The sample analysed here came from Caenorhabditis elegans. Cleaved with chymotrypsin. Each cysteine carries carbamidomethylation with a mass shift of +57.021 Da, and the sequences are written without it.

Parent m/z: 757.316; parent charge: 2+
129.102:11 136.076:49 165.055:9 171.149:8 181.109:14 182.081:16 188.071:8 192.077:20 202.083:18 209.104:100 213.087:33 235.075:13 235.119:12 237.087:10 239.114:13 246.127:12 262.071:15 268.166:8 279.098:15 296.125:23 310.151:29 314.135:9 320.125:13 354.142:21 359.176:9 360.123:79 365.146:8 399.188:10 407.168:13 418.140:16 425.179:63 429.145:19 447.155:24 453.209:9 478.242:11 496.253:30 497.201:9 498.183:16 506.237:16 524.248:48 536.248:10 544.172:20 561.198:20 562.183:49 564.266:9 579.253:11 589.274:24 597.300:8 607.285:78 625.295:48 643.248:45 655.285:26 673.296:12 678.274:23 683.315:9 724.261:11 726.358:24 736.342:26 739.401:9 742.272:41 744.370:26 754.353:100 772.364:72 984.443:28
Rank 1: AHTDVTFPDM(+15.99)SNY
Confidence: confident
Theoretical neutral mass: 1512.6191 Da; Intensity explained: 69%; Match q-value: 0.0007; Source protein: Cytochrome b-c1 complex subunit Rieske, mitochondrial (isp-1, O44512); Protein positions: 79-91; Order not fixed by the main ion series: A1-H2, P8-D9, M10-S11
Peak assignments:
| m/z | ion |
|---|---|
| 136.076 | immonium Y |
| 181.109 | a2+ |
| 182.081 | y1+ |
| 202.083 | int SN |
| 209.104 | b2+ |
| 213.087 | int PD |
| 235.075 | int M(+15.99)S |
| 239.114 | int HT |
| 279.098 | y2-NH3+ |
| 296.125 | y2+ |
| 310.151 | b3+ |
| 354.142 | int HTD |
| 360.123 | int PDM(+15.99) |
| 365.146 | y3-H2O+ |
| 407.168 | b4-H2O+ |
| 425.179 | b4+ |
| 447.155 | int PDM(+15.99)S |
| 453.209 | int HTDV |
| 496.253 | a5+ |
| 506.237 | b5-H2O+ |
| 524.248 | b5+ |
| 561.198 | int PDM(+15.99)SN |
| 597.300 | a6+ |
| 607.285 | b6-H2O+ |
| 625.295 | b6+ |
| 678.274 | y6-CH4SO+ |
| 724.261 | y6-H2O+ |
| 742.272 | y6+ |
| 744.370 | a7+ |
| 754.353 | b7-H2O+ |
| 772.364 | b7+ |
| 984.443 | b9+ |